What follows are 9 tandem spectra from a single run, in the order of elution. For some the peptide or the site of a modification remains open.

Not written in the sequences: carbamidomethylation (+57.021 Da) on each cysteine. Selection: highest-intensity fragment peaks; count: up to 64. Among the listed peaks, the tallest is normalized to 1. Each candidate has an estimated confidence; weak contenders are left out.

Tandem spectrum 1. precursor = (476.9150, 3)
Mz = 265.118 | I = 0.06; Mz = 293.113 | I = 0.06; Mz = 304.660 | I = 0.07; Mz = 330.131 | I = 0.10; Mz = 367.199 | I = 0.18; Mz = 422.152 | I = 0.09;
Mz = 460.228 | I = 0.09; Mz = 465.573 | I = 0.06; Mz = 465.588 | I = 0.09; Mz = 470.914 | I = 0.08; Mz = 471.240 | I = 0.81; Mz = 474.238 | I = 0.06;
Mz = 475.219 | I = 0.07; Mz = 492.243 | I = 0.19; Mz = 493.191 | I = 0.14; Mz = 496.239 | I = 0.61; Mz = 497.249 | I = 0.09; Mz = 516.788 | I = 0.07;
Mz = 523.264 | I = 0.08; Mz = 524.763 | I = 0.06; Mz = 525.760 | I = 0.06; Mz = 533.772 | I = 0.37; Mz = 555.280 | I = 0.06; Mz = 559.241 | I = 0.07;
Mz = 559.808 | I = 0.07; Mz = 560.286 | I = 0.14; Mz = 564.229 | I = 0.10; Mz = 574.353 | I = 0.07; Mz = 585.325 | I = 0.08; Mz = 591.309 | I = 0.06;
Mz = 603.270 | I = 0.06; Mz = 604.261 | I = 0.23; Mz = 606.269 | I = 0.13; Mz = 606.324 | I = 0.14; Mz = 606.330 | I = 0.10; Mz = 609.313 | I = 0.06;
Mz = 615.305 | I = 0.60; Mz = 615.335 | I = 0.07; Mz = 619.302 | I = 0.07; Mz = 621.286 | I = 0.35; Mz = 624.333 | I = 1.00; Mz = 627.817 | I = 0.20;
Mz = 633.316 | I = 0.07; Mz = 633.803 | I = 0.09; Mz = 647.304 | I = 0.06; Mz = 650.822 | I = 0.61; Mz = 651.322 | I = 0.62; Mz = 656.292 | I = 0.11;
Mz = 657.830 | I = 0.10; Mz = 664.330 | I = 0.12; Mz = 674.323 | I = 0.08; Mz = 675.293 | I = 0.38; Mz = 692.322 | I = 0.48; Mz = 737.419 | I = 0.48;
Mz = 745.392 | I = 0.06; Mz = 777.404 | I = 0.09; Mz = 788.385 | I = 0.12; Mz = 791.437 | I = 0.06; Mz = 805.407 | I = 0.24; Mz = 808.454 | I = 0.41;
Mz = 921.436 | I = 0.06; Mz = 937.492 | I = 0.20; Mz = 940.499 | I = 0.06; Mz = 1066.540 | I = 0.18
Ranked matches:
#1 KAYEEAIKEGYK (99%)
Identified fragments: 265.118 [internal YE-CO]; 293.113 [internal YE]; 330.131 [internal EEA]; 367.199 [y3+]; 422.152 [internal YEE]; 470.914 [p-H2O+++]; 471.240 [p-NH3+++]; 474.238 [b4-H2O+]; 475.219 [b4-NH3+]; 492.243 [b4+]; 493.191 [internal AYEE]; 496.239 [y4+]; 523.264 [b9-NH3++]; 524.763 [y9-H2O++]; 533.772 [y9++]; 560.286 [b10++]; 603.270 [b5-H2O+]; 604.261 [b5-NH3+]; 606.324 [y5-H2O+]; 615.305 [y10++]; 621.286 [b5+]; 624.333 [y5+]; 650.822 [y11++]; 651.322 [y11++ isotope]; 664.330 [a6+]; 675.293 [b6-NH3+]; 692.322 [b6+]; 737.419 [y6+]; 788.385 [b7-NH3+]; 805.407 [b7+]; 808.454 [y7+]; 937.492 [y8+]; 1066.540 [y9+]

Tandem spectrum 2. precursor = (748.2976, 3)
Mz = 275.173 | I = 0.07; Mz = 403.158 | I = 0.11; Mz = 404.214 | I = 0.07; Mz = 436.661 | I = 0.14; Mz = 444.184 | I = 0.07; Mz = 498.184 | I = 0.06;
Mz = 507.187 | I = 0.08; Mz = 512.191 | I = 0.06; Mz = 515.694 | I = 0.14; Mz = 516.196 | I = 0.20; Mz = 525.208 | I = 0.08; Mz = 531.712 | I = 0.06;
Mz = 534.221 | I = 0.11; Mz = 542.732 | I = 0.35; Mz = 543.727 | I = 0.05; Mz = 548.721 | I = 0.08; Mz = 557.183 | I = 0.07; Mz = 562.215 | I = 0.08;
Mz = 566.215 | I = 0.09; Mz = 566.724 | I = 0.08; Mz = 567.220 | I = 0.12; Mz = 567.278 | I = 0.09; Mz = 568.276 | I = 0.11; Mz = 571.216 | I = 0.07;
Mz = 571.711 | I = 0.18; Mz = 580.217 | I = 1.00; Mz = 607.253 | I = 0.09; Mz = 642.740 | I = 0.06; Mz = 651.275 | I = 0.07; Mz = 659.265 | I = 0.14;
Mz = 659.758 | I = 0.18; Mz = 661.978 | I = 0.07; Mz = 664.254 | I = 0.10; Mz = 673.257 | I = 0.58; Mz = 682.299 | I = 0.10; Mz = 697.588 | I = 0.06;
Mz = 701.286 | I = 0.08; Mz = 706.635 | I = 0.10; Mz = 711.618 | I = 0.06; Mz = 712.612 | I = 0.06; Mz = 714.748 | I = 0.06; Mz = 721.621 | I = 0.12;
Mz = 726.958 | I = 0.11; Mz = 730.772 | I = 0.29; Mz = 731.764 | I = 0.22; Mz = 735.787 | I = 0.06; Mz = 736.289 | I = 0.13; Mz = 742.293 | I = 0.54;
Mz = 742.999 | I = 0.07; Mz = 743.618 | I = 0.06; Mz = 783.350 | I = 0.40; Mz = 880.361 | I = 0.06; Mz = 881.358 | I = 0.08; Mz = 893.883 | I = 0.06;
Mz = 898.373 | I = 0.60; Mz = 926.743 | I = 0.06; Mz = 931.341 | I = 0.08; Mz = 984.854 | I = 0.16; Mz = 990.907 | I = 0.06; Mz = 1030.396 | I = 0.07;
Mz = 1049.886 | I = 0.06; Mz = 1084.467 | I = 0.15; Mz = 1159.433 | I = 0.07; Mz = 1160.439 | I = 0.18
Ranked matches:
#1 M(ox)DGHKGDDGTEWDTDYEQK (99%)
Identified fragments: 275.173 [y2+]; 403.158 [internal WDT]; 404.214 [y3+]; 436.661 [b8++]; 507.187 [b10-NH3++]; 515.694 [b10++]; 534.221 [y8-NH3++]; 542.732 [y8++]; 567.278 [y4+]; 571.216 [b11-H2O++]; 571.711 [b11-NH3++]; 580.217 [b11++]; 607.253 [y9++]; 664.254 [b12-H2O++]; 673.257 [b12++]; 682.299 [y5+]; 730.772 [b13++]; 742.293 [p-H2O+++]; 783.350 [y6+]; 880.361 [y7-H2O+]; 881.358 [y7-NH3+]; 893.883 [y15++]; 898.373 [y7+]; 984.854 [b17++]; 990.907 [y17++]; 1030.396 [b10+]; 1084.467 [y8+]; 1159.433 [b11+]

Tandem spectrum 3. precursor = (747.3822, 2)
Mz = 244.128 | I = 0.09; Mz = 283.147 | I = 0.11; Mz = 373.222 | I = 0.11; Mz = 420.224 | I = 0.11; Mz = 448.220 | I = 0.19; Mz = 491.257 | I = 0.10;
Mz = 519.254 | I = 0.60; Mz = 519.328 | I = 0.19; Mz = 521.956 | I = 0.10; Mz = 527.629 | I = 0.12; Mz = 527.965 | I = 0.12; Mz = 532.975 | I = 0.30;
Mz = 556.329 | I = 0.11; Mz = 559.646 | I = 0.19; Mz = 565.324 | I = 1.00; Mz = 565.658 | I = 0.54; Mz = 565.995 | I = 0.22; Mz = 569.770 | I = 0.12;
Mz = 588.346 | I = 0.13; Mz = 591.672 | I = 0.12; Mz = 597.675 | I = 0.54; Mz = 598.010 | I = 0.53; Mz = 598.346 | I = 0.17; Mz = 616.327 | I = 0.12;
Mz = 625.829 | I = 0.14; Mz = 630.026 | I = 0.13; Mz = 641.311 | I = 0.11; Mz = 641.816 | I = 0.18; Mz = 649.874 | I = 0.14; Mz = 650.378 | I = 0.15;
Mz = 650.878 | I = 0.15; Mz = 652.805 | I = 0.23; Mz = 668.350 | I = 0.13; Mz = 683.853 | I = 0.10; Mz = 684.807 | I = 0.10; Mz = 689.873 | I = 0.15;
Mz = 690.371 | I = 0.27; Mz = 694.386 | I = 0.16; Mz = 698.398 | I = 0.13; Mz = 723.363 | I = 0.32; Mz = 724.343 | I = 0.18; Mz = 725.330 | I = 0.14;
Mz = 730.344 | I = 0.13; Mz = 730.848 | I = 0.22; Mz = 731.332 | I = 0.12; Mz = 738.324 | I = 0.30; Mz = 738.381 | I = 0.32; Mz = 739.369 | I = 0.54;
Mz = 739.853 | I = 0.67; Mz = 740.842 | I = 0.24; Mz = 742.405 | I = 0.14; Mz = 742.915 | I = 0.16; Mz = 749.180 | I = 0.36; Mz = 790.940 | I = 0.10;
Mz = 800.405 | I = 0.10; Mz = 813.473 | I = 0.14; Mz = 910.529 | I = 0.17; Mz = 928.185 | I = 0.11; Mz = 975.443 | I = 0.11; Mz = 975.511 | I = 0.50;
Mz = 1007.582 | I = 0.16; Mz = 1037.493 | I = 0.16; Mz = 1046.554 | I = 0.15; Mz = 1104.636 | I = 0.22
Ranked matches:
#1 DKGFAPTEEPFKK (90%)
Identified fragments: 244.128 [b2+]; 420.224 [a4+]; 448.220 [b4+]; 519.254 [b5+]; 519.328 [y4+]; 625.829 [y11++]; 689.873 [y12++]; 738.381 [p-H2O++]; 975.443 [b9+]; 975.511 [y8+]; 1046.554 [y9+]

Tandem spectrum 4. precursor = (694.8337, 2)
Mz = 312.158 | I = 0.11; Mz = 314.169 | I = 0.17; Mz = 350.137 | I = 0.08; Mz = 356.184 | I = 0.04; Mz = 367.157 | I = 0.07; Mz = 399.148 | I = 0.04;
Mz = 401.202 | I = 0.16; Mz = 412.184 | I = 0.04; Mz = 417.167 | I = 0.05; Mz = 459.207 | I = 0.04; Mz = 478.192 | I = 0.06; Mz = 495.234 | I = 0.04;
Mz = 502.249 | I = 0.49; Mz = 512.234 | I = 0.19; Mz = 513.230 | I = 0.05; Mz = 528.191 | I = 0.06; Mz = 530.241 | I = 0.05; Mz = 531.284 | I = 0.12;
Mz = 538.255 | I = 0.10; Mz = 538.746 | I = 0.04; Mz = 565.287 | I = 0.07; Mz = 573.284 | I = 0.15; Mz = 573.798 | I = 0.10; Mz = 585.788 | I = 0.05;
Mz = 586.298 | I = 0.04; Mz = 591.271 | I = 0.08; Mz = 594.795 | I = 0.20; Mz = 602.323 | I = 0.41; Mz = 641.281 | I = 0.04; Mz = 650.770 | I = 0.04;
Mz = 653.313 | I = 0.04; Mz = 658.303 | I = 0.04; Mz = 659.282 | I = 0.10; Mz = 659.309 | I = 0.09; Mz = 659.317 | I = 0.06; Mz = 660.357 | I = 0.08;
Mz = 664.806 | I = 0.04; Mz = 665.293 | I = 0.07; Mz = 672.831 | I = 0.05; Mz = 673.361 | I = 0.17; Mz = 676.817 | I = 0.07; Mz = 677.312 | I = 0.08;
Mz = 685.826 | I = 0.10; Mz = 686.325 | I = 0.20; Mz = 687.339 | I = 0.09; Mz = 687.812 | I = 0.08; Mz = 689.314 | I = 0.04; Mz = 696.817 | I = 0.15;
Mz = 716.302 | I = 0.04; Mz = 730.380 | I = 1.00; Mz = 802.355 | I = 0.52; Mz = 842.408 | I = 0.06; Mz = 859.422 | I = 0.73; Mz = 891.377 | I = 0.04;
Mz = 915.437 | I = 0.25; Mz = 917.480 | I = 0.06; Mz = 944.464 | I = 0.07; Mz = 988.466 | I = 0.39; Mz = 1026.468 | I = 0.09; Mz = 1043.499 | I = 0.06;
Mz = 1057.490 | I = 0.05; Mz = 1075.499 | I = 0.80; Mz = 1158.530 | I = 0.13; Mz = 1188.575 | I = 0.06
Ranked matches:
#1 AEISEEGAANLER (99%)
Identified fragments: 314.169 [b3+]; 401.202 [b4+]; 459.207 [internal EISE]; 502.249 [a5+]; 512.234 [b5-H2O+]; 530.241 [b5+]; 531.284 [y4+]; 538.255 [y10++]; 585.788 [y11-H2O++]; 594.795 [y11++]; 602.323 [y5+]; 641.281 [b6-H2O+]; 659.282 [b6+]; 659.317 [y12++]; 673.361 [y6+]; 685.826 [p-H2O++]; 686.325 [p-NH3++]; 716.302 [b7+]; 730.380 [y7+]; 842.408 [y8-NH3+]; 859.422 [y8+]; 988.466 [y9+]; 1057.490 [y10-H2O+]; 1075.499 [y10+]; 1188.575 [y11+]

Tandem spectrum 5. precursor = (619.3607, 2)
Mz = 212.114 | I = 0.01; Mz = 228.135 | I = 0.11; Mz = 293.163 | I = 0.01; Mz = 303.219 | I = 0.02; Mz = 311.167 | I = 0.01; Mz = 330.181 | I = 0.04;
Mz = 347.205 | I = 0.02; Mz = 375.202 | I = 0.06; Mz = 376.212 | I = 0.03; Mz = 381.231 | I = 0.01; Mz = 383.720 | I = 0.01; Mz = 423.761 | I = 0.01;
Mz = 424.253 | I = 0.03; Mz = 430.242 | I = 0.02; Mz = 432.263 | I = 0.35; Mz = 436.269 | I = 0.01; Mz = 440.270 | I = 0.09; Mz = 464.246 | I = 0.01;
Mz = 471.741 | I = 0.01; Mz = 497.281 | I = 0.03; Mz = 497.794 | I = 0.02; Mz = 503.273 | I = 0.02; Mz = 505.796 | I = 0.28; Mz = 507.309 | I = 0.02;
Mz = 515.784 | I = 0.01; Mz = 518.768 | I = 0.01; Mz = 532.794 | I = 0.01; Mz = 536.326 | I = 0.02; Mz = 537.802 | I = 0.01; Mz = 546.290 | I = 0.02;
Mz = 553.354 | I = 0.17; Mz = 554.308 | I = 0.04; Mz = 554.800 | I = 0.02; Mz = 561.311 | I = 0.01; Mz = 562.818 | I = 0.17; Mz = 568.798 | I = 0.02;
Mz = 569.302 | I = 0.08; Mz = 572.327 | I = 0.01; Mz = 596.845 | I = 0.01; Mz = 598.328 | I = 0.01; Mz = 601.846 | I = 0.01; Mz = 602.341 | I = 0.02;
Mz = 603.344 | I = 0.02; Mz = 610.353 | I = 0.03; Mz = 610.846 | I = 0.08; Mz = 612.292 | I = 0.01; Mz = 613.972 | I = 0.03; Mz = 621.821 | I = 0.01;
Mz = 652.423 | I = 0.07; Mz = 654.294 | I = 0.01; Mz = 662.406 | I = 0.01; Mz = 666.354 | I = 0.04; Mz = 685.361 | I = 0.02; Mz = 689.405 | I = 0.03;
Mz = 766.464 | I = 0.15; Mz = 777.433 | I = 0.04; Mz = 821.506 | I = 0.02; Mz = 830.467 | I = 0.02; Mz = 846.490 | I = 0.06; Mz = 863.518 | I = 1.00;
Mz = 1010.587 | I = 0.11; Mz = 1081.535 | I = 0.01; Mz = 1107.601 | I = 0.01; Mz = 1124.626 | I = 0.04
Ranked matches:
#1 INFPNVLHKR (99%)
Identified fragments: 228.135 [b2+]; 347.205 [a3+]; 375.202 [b3+]; 424.253 [internal PNVL]; 432.263 [y7++]; 440.270 [y3+]; 497.281 [y8-NH3++]; 505.796 [y8++]; 536.326 [y4-NH3+]; 553.354 [y4+]; 554.308 [y9-NH3++]; 561.311 [internal PNVLH]; 562.818 [y9++]; 610.353 [p-H2O++]; 610.846 [p-NH3++]; 652.423 [y5+]; 685.361 [b6+]; 689.405 [internal PNVLHK]; 766.464 [y6+]; 846.490 [y7-NH3+]; 863.518 [y7+]; 1010.587 [y8+]; 1107.601 [y9-NH3+]; 1124.626 [y9+]

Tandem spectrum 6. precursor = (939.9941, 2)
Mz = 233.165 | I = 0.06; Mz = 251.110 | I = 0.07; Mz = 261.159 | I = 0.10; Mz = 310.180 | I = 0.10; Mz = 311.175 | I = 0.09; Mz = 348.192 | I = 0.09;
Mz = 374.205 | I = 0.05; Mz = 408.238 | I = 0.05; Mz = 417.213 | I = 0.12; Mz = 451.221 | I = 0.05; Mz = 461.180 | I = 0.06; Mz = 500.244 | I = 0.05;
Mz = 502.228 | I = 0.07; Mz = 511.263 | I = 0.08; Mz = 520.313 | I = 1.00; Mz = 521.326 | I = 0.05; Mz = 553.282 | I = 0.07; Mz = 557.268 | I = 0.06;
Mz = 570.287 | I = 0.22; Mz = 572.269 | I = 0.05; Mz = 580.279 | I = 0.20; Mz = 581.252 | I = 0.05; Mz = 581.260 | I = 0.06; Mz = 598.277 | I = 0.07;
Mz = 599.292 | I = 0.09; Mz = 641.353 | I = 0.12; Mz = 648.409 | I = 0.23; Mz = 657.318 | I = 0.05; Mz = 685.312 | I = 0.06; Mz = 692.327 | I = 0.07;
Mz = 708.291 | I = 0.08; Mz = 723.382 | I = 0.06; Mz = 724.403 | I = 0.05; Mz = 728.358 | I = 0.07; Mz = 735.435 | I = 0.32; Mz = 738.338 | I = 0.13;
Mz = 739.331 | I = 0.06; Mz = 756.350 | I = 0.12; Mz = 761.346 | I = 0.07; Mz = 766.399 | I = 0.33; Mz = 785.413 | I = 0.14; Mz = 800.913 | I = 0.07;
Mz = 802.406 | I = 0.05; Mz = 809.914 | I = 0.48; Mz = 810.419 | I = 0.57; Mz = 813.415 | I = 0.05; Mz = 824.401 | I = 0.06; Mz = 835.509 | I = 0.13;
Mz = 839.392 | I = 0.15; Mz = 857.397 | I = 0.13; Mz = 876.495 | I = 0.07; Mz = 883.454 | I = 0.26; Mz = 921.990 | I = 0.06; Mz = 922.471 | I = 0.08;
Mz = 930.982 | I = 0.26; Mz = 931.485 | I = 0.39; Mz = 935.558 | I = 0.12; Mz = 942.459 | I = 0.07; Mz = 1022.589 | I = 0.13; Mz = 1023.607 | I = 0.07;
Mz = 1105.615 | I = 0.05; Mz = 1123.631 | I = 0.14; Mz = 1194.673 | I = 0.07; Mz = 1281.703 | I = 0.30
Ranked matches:
#1 LFSSYSATSTVSKPIYK (99%)
Identified fragments: 233.165 [a2+]; 261.159 [b2+]; 310.180 [y2+]; 348.192 [b3+]; 374.205 [internal PIY]; 417.213 [b4-H2O+]; 520.313 [y4+]; 570.287 [a5+]; 580.279 [b5-H2O+]; 598.277 [b5+]; 641.353 [y12++]; 648.409 [y5+]; 657.318 [a6+]; 685.312 [b6+]; 728.358 [a7+]; 735.435 [y6+]; 738.338 [b7-H2O+]; 756.350 [b7+]; 766.399 [y14++]; 785.413 [b15++]; 800.913 [y15-H2O++]; 809.914 [y15++]; 810.419 [y15++ isotope]; 839.392 [b8-H2O+]; 857.397 [b8+]; 883.454 [y16++]; 930.982 [p-H2O++]; 931.485 [p-NH3++]; 935.558 [y8+]; 1022.589 [y9+]; 1105.615 [y10-H2O+]; 1123.631 [y10+]; 1194.673 [y11+]; 1281.703 [y12+]

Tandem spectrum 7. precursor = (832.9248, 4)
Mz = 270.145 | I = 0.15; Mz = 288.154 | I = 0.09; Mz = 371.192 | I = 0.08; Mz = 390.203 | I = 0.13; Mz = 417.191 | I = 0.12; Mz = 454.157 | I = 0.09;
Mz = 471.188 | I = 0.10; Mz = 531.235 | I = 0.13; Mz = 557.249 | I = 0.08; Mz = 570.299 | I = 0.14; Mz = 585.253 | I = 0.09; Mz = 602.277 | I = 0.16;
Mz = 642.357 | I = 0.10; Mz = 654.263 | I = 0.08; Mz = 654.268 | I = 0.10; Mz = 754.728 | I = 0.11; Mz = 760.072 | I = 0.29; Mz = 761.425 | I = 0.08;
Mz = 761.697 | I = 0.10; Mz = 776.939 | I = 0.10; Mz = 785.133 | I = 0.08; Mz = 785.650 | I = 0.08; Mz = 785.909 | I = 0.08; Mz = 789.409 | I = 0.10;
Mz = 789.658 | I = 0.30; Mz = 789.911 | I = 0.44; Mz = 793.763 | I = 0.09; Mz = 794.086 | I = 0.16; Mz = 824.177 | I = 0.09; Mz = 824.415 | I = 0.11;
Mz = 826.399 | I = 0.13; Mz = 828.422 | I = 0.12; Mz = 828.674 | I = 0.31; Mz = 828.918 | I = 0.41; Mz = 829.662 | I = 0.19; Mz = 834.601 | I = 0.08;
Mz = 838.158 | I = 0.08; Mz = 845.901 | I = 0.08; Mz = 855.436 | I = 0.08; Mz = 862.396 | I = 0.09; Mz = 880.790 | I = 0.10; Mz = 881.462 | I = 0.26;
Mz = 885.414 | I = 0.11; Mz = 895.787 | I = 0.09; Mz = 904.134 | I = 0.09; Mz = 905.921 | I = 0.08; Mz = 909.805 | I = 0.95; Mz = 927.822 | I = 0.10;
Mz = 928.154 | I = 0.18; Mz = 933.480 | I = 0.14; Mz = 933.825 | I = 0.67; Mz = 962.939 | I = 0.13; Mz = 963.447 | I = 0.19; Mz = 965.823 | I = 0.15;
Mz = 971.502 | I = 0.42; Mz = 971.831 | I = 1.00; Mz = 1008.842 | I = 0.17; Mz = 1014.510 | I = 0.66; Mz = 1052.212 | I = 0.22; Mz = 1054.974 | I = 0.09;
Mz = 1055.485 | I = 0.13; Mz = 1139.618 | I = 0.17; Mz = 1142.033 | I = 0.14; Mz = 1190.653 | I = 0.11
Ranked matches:
#1 SSIENASFNTPAEAKDNLHIVFTSLHGTSIK (90%)
Identified fragments: 270.145 [b3-H2O+]; 288.154 [b3+]; 417.191 [b4+]; 531.235 [b5+]; 585.253 [b6-NH3+]; 602.277 [b6+]; 642.357 [y6+]; 760.072 [y21+++]; 776.939 [y14++]; 789.409 [y29++++]; 789.658 [y29++++ isotope]; 789.911 [y29++++ 2nd isotope]; 793.763 [y22+++]; 828.422 [p-H2O++++]; 828.674 [p-NH3++++]; 828.918 [p-NH3++++ isotope]; 880.790 [y24+++]; 909.805 [y25+++]; 933.480 [y26+++]; 971.502 [y27+++]; 971.831 [y27+++ isotope]; 1014.510 [y28+++]; 1052.212 [y29+++]; 1139.618 [y21++]

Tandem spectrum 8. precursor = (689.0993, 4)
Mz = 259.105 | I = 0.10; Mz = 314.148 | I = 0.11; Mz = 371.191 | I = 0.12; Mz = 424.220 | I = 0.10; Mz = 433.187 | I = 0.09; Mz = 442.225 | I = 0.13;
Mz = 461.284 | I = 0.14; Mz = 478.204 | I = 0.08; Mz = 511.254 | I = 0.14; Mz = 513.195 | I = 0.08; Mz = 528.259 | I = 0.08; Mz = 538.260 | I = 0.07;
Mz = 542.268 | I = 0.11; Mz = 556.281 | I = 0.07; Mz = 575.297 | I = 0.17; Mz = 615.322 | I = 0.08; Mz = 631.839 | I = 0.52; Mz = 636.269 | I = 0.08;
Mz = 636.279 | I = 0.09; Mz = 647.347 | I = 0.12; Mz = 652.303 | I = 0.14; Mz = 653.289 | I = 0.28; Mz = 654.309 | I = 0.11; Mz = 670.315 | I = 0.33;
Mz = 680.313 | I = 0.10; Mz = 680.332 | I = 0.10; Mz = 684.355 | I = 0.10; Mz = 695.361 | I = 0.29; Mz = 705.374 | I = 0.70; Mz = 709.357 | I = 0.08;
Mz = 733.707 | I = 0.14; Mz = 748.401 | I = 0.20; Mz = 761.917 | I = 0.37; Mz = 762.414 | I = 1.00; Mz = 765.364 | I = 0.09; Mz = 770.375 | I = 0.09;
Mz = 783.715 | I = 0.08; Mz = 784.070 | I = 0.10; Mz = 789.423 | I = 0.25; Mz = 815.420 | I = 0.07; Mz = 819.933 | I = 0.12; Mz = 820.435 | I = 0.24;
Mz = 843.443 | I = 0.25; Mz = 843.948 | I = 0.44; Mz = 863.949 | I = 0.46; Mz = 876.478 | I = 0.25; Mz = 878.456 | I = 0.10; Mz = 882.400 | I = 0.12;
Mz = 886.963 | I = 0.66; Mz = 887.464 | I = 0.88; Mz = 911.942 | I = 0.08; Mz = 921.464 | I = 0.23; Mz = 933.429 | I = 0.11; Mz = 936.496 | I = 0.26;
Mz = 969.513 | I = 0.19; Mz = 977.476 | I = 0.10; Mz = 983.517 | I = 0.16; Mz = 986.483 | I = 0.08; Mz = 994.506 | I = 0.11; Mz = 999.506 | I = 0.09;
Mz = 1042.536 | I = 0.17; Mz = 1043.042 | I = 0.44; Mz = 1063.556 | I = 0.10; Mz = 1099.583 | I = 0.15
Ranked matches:
#1 ELQANNPDVSYLFLSADKTADKWK (70%)
#2 ELQANNPDVSYLFISADKTADKWK (30%)
Leucine and isoleucine cannot be told apart here.
Identified fragments (best match): 371.191 [b3+]; 424.220 [b4-H2O+]; 442.225 [b4+]; 461.284 [y3+]; 511.254 [internal SYLF]; 538.260 [b5-H2O+]; 556.281 [b5+]; 575.297 [y10++]; 631.839 [y11++]; 647.347 [y5+]; 652.303 [b6-H2O+]; 653.289 [b6-NH3+]; 670.315 [b6+]; 695.361 [y18+++]; 705.374 [y12++]; 748.401 [y6+]; 761.917 [y13++]; 843.443 [y14++]; 843.948 [y14++ isotope]; 876.478 [y7+]; 878.456 [y15-NH3++]; 882.400 [b8+]; 886.963 [y15++]; 887.464 [y15++ isotope]; 936.496 [y16++]; 994.506 [b18-H2O++]; 1042.536 [y18++]

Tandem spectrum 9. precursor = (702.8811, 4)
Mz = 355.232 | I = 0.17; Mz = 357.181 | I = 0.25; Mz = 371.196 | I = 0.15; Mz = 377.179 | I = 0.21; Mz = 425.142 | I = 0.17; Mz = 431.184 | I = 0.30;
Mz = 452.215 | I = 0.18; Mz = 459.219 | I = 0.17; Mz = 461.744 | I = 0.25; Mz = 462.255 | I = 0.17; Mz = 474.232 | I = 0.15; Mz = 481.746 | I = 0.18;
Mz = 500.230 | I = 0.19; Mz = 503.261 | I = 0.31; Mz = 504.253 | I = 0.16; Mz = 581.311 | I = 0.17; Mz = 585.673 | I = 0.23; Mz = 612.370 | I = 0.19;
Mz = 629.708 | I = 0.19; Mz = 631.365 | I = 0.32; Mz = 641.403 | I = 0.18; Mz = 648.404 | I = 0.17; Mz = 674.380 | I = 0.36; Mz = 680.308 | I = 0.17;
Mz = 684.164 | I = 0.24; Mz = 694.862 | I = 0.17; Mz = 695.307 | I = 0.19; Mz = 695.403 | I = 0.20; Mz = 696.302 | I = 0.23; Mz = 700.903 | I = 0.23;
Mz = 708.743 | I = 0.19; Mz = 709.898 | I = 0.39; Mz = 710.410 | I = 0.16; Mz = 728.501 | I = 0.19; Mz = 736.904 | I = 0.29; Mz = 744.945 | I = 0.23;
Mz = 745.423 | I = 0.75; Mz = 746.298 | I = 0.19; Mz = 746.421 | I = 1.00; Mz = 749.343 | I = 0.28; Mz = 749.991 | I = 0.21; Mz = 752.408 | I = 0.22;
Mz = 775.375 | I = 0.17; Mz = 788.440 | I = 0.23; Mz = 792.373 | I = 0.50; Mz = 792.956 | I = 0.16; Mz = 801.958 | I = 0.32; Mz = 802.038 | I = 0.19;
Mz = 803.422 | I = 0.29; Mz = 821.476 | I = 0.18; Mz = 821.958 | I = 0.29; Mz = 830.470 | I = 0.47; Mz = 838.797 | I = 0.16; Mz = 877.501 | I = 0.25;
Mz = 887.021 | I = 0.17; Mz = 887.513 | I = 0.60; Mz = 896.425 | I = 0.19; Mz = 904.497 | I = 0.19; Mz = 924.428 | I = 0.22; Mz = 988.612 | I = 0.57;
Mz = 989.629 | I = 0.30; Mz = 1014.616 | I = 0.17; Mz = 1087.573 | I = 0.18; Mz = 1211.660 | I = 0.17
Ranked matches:
#1 FEISSLDMIIGIAASGNTPYVLGALKK (90%)
Identified fragments: 355.232 [internal IGIA]; 459.219 [b4-H2O+]; 674.380 [y13++]; 709.898 [y14++]; 728.501 [y7+]; 736.904 [y15-NH3++]; 745.423 [y15++]; 792.373 [b7+]; 792.956 [y16-H2O++]; 801.958 [y16++]; 821.958 [y17-NH3++]; 830.470 [y17++]; 887.021 [y18++]; 988.612 [y9+]

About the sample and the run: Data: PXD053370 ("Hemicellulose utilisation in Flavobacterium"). The sample was obtained from Flavobacterium sp. F52. Sample details: strain: DSM2064 (UW101); material: whole cells; medium: minimal A medium with glucose. Cleaved with trypsin. Spectra were acquired on Orbitrap Fusion.